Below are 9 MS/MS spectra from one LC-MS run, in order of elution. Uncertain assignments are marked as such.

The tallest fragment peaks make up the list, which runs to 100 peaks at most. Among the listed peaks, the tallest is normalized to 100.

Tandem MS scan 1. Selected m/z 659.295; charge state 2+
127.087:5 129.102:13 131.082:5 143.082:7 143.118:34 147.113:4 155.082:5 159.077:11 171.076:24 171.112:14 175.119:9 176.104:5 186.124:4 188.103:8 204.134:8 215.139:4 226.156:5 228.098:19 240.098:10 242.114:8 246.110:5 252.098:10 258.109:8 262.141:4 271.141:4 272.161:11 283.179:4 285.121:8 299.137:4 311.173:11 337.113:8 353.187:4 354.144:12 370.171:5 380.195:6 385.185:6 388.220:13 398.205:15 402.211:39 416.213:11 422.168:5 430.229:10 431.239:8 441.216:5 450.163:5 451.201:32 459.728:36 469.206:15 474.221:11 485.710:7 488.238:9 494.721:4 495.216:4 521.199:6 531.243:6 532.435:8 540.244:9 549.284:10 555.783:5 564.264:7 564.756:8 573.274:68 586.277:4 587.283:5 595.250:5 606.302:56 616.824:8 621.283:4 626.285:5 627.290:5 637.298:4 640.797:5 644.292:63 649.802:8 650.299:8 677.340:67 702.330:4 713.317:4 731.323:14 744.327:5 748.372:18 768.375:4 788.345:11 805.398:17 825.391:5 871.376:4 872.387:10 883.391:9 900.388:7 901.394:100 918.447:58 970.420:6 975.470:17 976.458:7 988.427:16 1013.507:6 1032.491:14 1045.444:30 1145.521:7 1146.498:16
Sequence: unknown

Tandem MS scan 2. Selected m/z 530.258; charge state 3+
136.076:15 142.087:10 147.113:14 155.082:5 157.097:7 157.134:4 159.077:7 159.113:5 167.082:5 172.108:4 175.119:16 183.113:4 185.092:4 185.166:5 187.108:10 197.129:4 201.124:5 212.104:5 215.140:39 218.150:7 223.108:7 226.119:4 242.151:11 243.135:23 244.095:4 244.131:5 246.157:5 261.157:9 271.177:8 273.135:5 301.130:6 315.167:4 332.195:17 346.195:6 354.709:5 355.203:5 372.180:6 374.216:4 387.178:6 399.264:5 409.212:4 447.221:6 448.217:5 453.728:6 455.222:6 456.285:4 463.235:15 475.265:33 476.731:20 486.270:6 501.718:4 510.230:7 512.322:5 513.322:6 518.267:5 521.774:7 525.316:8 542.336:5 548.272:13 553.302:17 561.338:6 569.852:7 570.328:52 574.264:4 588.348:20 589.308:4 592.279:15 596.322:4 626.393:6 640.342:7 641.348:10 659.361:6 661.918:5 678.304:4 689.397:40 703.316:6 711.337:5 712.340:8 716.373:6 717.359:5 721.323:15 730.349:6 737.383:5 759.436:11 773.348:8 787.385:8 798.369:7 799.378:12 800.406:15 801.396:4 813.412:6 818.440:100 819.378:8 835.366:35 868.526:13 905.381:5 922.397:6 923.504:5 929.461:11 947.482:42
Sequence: K(cm)VLGNPSNEEMNAK [likely]
Fragment matches: 570.328 b5+ | 835.366 y7+ | 332.195 y3+ | 553.302 b5-NH3+ | 721.323 y6+ | 463.235 y4+ | 592.279 y5+ | 147.113 y1+ | 510.230 y9++ | 218.150 y2+ | 703.316 y6-H2O+ | 922.397 y8+ | 905.381 y8-NH3+ | 399.264 b3+ | 737.383 b7-NH3+ | 159.113 a1+ | 542.336 a5+ | 201.124 y2-NH3+ | 501.718 y9-NH3++ | 456.285 b4+ | 315.167 y3-NH3+ | 574.264 y5-H2O+

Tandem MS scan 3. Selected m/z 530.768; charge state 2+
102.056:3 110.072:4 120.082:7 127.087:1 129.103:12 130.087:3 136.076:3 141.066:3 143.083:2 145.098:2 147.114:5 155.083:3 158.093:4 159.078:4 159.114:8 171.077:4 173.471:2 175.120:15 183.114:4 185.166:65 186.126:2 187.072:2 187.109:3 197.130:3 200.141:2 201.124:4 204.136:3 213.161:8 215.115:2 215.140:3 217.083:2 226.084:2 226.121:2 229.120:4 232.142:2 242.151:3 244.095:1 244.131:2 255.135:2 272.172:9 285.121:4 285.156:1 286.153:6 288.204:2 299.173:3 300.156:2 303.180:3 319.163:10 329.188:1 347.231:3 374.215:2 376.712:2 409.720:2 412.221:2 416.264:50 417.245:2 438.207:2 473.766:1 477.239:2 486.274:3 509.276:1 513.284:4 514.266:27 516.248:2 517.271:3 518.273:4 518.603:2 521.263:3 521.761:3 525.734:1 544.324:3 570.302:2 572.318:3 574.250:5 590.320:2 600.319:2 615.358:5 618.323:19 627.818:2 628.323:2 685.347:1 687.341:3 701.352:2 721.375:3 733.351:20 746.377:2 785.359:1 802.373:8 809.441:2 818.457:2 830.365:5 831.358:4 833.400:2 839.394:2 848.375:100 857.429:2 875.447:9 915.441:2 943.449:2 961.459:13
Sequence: VIDDTNVT(fo)R [likely] or VIDDT(fo)NVTR [long shot]
Fragment matches, taking the likeliest candidate: 848.375 y7+ | 185.166 a2+ | 733.351 y6+ | 618.323 y5+ | 175.120 y1+ | 961.459 y8+ | 213.161 b2+ | 286.153 y2-H2O+ | 830.365 y7-H2O+ | 229.120 int ID | 831.358 y7-NH3+ | 201.124 int ID-CO | 158.093 y1-NH3+ | 521.761 precursor-H2O++ | 517.271 y4+ | 217.083 int DT | 600.319 y5-H2O+ | 943.449 y8-H2O+

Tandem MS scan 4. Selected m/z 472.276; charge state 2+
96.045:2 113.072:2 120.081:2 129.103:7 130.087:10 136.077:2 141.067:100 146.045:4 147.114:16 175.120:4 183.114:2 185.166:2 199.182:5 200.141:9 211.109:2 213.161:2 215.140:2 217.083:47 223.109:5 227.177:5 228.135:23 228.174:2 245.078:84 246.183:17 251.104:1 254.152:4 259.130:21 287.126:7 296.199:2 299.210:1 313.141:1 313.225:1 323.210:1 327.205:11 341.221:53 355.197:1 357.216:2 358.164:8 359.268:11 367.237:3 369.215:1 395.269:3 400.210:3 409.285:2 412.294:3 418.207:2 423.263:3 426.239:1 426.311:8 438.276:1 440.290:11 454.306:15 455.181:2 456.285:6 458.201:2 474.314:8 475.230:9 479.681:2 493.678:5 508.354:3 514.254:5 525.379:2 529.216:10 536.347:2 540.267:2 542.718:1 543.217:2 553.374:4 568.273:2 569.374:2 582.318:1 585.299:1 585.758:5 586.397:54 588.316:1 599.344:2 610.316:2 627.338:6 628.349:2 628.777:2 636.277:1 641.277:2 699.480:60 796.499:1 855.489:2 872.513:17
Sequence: ES(fo)ILGGVLK [long shot] or (fo)-ESILGGVLK [long shot]
Fragment matches, taking the likeliest candidate: 245.078 b2+ | 699.480 y7+ | 586.397 y6+ | 341.221 int ILGG | 217.083 a2+ | 228.135 int LGG | 147.114 y1+ | 359.268 y3+ | 327.205 int LGGV | 130.087 y1-NH3+ | 358.164 b3+ | 129.103 y1-H2O+ | 456.285 y5-NH3+ | 569.374 y6-NH3+ | 585.299 b6+ | 796.499 y8-H2O+

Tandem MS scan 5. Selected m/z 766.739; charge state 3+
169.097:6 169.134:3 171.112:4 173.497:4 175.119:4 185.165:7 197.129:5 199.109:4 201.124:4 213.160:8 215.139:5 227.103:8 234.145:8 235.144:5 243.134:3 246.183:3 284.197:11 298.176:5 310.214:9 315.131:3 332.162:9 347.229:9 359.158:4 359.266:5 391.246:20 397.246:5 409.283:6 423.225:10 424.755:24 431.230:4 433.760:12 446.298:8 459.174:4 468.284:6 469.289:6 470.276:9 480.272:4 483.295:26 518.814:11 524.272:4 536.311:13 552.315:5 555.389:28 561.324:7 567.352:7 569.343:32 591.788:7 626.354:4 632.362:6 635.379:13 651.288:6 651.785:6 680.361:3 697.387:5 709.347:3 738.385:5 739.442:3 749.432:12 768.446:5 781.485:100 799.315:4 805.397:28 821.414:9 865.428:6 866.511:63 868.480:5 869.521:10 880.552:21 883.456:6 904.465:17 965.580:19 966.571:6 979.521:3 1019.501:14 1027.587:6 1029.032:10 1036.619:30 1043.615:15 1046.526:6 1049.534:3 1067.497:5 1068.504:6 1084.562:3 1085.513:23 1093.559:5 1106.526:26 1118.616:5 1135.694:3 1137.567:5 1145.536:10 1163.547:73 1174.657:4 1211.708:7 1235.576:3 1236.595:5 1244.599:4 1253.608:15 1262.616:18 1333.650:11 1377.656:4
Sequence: VLAVNEAGESDPAYVPEPVLVK via the M+2 peak [near certain]
Fragment matches: 781.485 y7+ | 555.389 y5+ | 1085.513 b11+ | 880.552 y8+ | 391.246 y7++ | 1253.608 b13+ | 1043.615 y9+ | 536.311 int PEPVL | 635.379 int PEPVLV | 284.197 b3+ | 423.225 int VPEP | 310.214 int PVL | 332.162 int PAY | 213.160 b2+ | 1211.708 y11+ | 185.165 a2+ | 883.456 b9+ | 409.283 int PVLV | 1068.504 b11-H2O+ isotope | 1067.497 b11-H2O+ | 359.266 y3+ | 697.387 b7+ | 431.230 int PAYV | 626.354 b6+ | 680.361 b7-NH3+ | 315.131 int NEA | 246.183 y2+

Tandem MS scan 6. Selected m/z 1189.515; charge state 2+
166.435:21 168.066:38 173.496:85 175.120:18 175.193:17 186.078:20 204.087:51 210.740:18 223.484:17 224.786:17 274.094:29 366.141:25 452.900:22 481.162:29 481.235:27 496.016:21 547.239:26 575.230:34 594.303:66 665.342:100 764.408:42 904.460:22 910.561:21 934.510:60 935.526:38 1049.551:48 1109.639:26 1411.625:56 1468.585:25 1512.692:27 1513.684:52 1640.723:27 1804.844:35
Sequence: AGMEWYQTC(cm)SNN(deam)GLVAGFQSR [near certain]
Fragment matches: 665.342 y6+ | 594.303 y5+ | 934.510 y9+ | 1411.625 y13+ | 1049.551 y10+ | 764.408 y7+ | 575.230 b5+ | 1640.723 y15+ | 1512.692 y14+ | 547.239 a5+ | 175.120 y1+

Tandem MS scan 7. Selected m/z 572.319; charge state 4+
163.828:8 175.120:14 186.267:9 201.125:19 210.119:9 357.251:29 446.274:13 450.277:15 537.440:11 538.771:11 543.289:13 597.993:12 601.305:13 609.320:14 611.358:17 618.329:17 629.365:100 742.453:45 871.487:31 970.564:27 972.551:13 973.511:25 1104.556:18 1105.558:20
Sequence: KAVFN(deam)GLNQMIVVELGTNPLK [likely]
Fragment matches: 629.365 y6+ | 742.453 y7+ | 871.487 y8+ | 357.251 y3+ | 970.564 y9+ | 973.511 b9+ | 1105.558 b10+ isotope | 1104.556 b10+ | 618.329 b6+ | 611.358 y6-H2O+ | 609.320 b11++ | 543.289 b5-H2O+ | 446.274 b4+ | 601.305 b6-NH3+

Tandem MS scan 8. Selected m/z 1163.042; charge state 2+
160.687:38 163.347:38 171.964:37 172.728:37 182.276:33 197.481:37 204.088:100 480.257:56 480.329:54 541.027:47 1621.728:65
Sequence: no reliable match

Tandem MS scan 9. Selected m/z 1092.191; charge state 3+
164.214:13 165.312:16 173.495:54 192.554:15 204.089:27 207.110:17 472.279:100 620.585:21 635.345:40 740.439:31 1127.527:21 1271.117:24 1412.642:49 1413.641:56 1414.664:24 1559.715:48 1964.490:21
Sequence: AYAADIANQLATDAVQVFGGNGFN(deam)TEYPVEK [long shot] or AYAADIANQLATDAVQVFGGN(deam)GFNTEYPVEK [long shot]
Fragment matches, taking the likeliest candidate: 472.279 y4+ | 1413.641 y13+ isotope | 1412.642 y13+ | 1559.715 y14+ | 635.345 y5+ | 1127.527 y9+ | 207.110 a2+

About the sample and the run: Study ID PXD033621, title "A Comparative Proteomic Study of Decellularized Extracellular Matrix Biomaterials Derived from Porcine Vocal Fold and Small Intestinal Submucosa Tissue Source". Taxonomy: Sus scrofa. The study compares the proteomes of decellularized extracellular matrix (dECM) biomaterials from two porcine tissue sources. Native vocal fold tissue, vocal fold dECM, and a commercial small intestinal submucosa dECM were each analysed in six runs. Sample details: material: vocal fold; treatment: decellularized. For digestion, trypsin was used. Note that the instrument was Orbitrap Fusion.